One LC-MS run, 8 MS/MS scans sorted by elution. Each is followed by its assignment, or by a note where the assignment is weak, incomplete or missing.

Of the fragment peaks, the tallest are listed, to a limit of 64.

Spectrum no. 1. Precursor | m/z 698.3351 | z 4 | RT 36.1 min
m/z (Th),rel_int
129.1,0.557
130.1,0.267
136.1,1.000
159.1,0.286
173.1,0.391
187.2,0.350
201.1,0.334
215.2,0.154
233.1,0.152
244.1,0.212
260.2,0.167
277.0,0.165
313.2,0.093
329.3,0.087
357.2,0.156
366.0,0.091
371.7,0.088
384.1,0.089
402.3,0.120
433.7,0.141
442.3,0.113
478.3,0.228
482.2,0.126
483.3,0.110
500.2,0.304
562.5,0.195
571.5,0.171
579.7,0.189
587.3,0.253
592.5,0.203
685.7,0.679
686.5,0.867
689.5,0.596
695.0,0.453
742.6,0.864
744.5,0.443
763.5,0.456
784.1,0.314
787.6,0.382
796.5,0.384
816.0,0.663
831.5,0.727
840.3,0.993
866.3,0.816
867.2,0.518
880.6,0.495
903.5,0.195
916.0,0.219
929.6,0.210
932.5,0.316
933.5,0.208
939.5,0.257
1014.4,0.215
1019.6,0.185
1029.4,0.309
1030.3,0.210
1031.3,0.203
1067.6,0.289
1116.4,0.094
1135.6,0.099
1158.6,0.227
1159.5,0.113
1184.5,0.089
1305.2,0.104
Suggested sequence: RTGYESGDYEM(ox)LGEGLGVKETPQQK at M+2
Probability: 99%
Modifications: oxidation on M11 | Theoretical neutral mass: 2787.3021 Da | Backbone bonds with an ion: 11 of 24 | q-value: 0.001 | Precursor neutral mass: 2789.311 Da (M+2 peak)
Ions assigned: {"a1 or y1-H2O": 129.1, "imm(Y)": 136.1, "b8++": 433.7, "b4": 478.3, "y4-H2O": 482.2, "y4": 500.2, "b10++": 579.7, "y16+++": 587.3, "y13++": 685.7, "y14++": 742.6, "y15++": 816.0, "b15++": 831.5, "b8": 866.3, "b8 isotope": 867.2, "y16++": 880.6, "y8-H2O": 939.5, "y9": 1014.4, "y18++": 1019.6, "b9": 1029.4, "b9 isotope": 1030.3, "b10": 1158.6, "b10 isotope": 1159.5, "y11": 1184.5}

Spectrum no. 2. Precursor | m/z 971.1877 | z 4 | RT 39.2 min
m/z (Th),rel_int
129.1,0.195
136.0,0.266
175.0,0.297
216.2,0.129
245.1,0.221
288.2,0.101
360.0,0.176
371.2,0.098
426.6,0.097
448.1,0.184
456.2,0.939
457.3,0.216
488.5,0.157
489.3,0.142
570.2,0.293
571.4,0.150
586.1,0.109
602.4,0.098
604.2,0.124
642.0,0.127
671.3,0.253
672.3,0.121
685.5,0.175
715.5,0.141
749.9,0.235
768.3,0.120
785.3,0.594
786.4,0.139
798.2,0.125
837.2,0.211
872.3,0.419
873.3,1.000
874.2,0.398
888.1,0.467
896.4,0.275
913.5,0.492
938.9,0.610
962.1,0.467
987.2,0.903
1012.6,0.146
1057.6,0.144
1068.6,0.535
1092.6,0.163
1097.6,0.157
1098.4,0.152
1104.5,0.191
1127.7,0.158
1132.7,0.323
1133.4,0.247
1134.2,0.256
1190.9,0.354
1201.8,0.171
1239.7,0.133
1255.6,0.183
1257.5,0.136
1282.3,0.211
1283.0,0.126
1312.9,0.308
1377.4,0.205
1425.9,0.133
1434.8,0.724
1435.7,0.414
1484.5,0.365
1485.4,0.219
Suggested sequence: SRVPVRAPQQYSEDEDDYEDEDEDVQNTNPAIR at M+2
Probability: 98%
Modifications: none | Theoretical neutral mass: 3878.7103 Da | Backbone bonds with an ion: 18 of 32 | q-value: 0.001 | Precursor neutral mass: 3880.722 Da (M+2 peak)
Ions assigned: {"imm(Y)": 136.0, "y1": 175.0, "a2": 216.2, "y2": 288.2, "y4": 456.2, "y4 isotope": 457.3, "y5": 570.2, "b11++": 642.0, "y6": 671.3, "y6 isotope": 672.3, "b12++": 685.5, "y7-NH3": 768.3, "y7": 785.3, "y7 isotope": 786.4, "b21+++": 837.2, "y15++": 873.3, "y8-NH3": 896.4, "y8": 913.5, "b17++": 987.2, "y9": 1012.6, "b18++": 1068.6, "y10": 1127.7, "b19++": 1132.7, "y19++": 1134.2, "b20++": 1190.9, "b22++": 1312.9, "b23++": 1377.4, "b24++": 1434.8, "b25++": 1484.5}

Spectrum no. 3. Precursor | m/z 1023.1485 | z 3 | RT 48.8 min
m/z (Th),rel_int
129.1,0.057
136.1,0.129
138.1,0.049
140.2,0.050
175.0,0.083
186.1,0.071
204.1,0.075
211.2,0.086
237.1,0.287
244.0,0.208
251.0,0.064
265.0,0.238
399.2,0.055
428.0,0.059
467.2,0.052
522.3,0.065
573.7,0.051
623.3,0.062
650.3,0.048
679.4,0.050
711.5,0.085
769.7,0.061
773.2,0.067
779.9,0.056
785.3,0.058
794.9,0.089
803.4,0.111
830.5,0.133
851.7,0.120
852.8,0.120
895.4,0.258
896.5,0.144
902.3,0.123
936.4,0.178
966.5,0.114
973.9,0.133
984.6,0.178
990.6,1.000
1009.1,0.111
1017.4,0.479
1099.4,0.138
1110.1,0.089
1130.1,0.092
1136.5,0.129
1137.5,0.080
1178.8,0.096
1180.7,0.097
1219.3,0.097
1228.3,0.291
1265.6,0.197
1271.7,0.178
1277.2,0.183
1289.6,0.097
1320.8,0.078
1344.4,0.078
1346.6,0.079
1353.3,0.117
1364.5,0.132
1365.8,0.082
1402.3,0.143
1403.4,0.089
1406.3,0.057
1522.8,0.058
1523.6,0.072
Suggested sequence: TYYSPVYRS(ph)PNHGTVELQGSQTALYR
Probability: 98%
Modifications: phosphorylation on S9 | Theoretical neutral mass: 3066.4237 Da | Backbone bonds with an ion: 13 of 25 | Precursor neutral mass: 3066.424 Da
Ions assigned: {"imm(Y)": 136.1, "y1": 175.0, "a2": 237.1, "b2": 265.0, "b3": 428.0, "y4": 522.3, "y5": 623.3, "b14-H3PO4++": 803.4, "y15++": 830.5, "y8": 895.4, "y8 isotope": 896.5, "b15++": 902.3, "y17++": 936.4, "b16++": 966.5, "b17-H3PO4++": 973.9, "prec-H3PO4+++": 990.6, "prec-H2O+++": 1017.4, "b9-H3PO4": 1099.4, "b20-H3PO4++": 1110.1, "y20-H3PO4++": 1130.1, "y10": 1136.5, "y10 isotope": 1137.5, "y22-H3PO4++ or y21++": 1228.3, "y11": 1265.6, "y23-H3PO4++": 1271.7, "y22++": 1277.2, "y23++": 1320.8, "y12-H2O": 1346.6, "y24-H3PO4++": 1353.3, "b24++": 1365.8, "y24++": 1402.3, "y14": 1522.8}

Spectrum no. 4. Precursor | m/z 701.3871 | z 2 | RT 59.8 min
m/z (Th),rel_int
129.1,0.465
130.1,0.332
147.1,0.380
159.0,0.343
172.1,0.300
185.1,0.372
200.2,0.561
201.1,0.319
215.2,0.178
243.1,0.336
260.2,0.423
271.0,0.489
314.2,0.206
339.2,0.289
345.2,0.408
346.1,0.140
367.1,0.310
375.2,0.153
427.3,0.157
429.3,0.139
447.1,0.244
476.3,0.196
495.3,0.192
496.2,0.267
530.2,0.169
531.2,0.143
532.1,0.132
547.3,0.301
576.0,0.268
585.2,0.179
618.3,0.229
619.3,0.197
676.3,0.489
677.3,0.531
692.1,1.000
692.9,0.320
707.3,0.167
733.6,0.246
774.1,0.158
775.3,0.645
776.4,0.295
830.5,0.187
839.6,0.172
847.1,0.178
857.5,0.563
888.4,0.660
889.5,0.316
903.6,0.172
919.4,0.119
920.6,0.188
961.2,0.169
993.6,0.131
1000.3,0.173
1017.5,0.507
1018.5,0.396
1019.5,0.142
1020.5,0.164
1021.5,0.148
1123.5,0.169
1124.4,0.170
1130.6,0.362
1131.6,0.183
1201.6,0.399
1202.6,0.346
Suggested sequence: QAALELVEATDLK at M+1
Probability: 99%
Modifications: none | Theoretical neutral mass: 1399.7559 Da | Backbone bonds with an ion: 11 of 12 | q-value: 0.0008 | Precursor neutral mass: 1400.760 Da (M+1 peak)
Ions assigned: {"y1-H2O": 129.1, "y1": 147.1, "a2": 172.1, "b2": 200.2, "a3": 243.1, "y2": 260.2, "b3": 271.0, "b4-NH3": 367.1, "y3": 375.2, "y4": 476.3, "b5-H2O": 495.3, "b5-NH3": 496.2, "y5-NH3": 530.2, "y5": 547.3, "y6": 676.3, "prec-H2O++": 692.1, "b7-H2O": 707.3, "y7": 775.3, "y7 isotope": 776.4, "y8": 888.4, "y8 isotope": 889.5, "y9": 1017.5, "y9 isotope": 1018.5, "b11-H2O": 1123.5, "b11-NH3": 1124.4, "y10": 1130.6, "y10 isotope": 1131.6, "y11": 1201.6, "y11 isotope": 1202.6}

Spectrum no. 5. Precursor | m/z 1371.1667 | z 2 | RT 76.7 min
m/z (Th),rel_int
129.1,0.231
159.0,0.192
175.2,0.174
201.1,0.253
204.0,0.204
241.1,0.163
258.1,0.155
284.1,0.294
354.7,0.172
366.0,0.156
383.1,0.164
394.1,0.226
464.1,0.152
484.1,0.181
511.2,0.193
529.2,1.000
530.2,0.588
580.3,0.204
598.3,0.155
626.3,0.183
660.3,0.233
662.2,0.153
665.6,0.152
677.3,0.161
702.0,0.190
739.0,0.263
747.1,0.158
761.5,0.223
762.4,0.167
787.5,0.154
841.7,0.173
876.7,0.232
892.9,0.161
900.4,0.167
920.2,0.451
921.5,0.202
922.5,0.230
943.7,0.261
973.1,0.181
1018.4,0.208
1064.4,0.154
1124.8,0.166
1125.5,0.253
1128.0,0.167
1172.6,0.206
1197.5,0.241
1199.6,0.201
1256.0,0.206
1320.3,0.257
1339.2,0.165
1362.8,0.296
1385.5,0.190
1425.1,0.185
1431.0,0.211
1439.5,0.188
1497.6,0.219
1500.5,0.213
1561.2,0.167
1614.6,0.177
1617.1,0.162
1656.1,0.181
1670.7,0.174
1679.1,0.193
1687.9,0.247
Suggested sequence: ASQSQLFHSVTDTVDYSLTMPGEVK at M+1
Probability: 70%
Precursor neutral mass: 2740.319 Da (M+1 peak)
Ions assigned: {"y1-H2O": 129.1, "b2": 159.0, "b5-H2O": 484.1, "y5-H2O": 511.2, "y5": 529.2, "b6-NH3": 598.3, "y6": 660.3, "b13++": 702.0, "y7": 761.5, "y10": 1124.8, "b13-NH3": 1385.5, "y13": 1439.5}

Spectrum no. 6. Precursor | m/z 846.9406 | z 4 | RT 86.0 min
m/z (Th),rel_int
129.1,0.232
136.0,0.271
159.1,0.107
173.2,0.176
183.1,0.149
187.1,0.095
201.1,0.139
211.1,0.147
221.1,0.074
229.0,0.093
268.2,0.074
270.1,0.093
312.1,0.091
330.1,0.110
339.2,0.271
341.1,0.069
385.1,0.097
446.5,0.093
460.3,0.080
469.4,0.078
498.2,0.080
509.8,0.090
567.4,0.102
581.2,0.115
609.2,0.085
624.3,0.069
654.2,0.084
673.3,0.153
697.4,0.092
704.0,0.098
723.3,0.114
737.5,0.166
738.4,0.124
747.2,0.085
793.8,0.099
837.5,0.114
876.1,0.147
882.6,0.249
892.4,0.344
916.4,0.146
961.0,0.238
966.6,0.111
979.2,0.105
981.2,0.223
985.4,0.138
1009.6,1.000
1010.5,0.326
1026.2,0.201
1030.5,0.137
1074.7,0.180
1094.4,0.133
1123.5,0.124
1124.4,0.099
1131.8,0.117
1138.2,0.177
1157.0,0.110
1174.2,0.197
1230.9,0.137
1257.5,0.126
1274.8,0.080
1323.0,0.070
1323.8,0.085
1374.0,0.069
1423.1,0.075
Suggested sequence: SLPLQPGMVITVEPGIYIPEDDRDAPEKFR at M+2
Probability: 90%
Modifications: none | Theoretical neutral mass: 3381.7279 Da | Backbone bonds with an ion: 10 of 29 | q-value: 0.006 | Precursor neutral mass: 3383.733 Da (M+2 peak)
Ions assigned: {"imm(Y)": 136.0, "a2": 173.2, "b2-H2O": 183.1, "b2": 201.1, "a3 or b5++": 270.1, "y9++": 567.4, "y6": 747.2, "y14++": 876.1, "y16++": 961.0, "y17++": 1009.6, "y19++": 1123.5, "y20++ or b22-H2O++": 1174.2, "y21++": 1230.9, "y24++": 1374.0, "y25++": 1423.1}

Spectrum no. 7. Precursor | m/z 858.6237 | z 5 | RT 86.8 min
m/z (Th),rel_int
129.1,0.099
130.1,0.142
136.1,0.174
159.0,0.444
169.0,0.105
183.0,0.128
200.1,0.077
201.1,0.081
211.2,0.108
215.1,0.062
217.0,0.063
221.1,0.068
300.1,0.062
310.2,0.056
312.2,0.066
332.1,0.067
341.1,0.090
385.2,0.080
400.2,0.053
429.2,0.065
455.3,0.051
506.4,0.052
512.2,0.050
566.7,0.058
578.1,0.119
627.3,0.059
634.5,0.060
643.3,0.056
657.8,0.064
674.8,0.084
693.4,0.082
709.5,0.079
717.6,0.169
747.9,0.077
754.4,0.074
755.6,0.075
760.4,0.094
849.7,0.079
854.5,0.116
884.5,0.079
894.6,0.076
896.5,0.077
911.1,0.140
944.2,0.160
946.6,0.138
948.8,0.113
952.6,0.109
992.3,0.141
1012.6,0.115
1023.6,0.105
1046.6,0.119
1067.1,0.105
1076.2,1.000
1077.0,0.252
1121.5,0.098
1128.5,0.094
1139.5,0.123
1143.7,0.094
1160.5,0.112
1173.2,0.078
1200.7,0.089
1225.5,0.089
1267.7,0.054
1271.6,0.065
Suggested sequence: QVLLHWGYYPDSYDTWIPASEIEASVEDAPTPEKPRK at M+1
Probability: 90%
Modifications: none | Theoretical neutral mass: 4287.0801 Da | Backbone bonds with an ion: 12 of 36 | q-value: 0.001 | Precursor neutral mass: 4288.082 Da (M+1 peak)
Ions assigned: {"y1-H2O": 129.1, "y1-NH3": 130.1, "imm(Y)": 136.1, "imm(W)": 159.0, "a2": 200.1, "b2-NH3": 211.2, "b3": 341.1, "y3": 400.2, "y9++": 512.2, "y11++": 634.5, "y6": 754.4, "y21+++": 755.6, "b6-NH3": 760.4, "y25+++": 944.2, "y8": 952.6, "y18++": 992.3, "y9": 1023.6, "y20-H2O++": 1067.1, "y20++": 1076.2, "y10-NH3": 1121.5, "b9-NH3": 1143.7, "b9": 1160.5, "y22++": 1225.5, "y11": 1267.7}

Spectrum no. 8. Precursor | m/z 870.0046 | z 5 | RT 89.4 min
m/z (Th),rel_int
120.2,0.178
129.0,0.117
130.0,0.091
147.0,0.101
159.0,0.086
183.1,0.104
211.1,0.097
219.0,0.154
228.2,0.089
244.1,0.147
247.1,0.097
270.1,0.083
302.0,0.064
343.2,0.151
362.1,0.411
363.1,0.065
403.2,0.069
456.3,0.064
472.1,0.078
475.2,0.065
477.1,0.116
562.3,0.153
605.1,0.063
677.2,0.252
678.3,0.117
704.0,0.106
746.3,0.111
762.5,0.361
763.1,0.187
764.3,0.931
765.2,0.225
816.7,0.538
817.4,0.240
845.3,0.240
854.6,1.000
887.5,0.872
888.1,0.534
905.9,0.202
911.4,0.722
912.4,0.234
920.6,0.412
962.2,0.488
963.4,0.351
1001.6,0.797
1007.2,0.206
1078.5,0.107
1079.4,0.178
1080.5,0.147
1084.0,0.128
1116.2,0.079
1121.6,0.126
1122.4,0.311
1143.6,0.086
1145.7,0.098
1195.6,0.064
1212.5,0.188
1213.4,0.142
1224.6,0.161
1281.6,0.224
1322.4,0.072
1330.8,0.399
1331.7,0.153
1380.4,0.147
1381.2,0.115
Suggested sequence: ASEDWWEGRHN(deam)GVDGLIPHQYIVVQDMDDAFSDSLSQK
Probability: 70%
Alternative assignments: ASEDWWEGRHNGVDGLIPHQYIVVQDMDDAFSDSLSQK at M+1, probability 20%
Precursor neutral mass: 4344.987 Da
Ions assigned, assuming the first: {"y1-H2O": 129.0, "y1": 147.0, "b3-H2O": 270.1, "y3": 362.1, "y3 isotope": 363.1, "b4": 403.2, "y8++": 456.3, "y4": 475.2, "y5": 562.3, "y6": 677.2, "y6 isotope": 678.3, "y7-H2O": 746.3, "y7": 764.3, "y7 isotope": 765.2, "b22+++": 854.6, "b16++": 905.9, "y8": 911.4, "y8 isotope": 912.4, "b24+++": 920.6, "b17++": 962.2, "b19++ or y10-H2O": 1079.4, "b28+++": 1084.0, "b29+++": 1122.4, "b20++": 1143.6, "y11-NH3": 1195.6, "y11": 1212.5, "y11 isotope": 1213.4, "b22++": 1281.6, "b23++": 1330.8}

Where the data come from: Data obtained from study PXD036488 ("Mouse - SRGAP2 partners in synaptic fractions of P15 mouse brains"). Source species: Mus musculus. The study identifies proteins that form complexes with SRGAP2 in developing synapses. Recorded for this sample: strain: Swiss; material: brain synaptic membrane fraction; time: postnatal day 15; extract: co-immunoprecipitation, on-bead tryptic digest. Proteolysis was carried out with trypsin. Peptides were fragmented with HCD and the spectra were recorded on Orbitrap Fusion. Fragment tolerance: 0.5 m/z.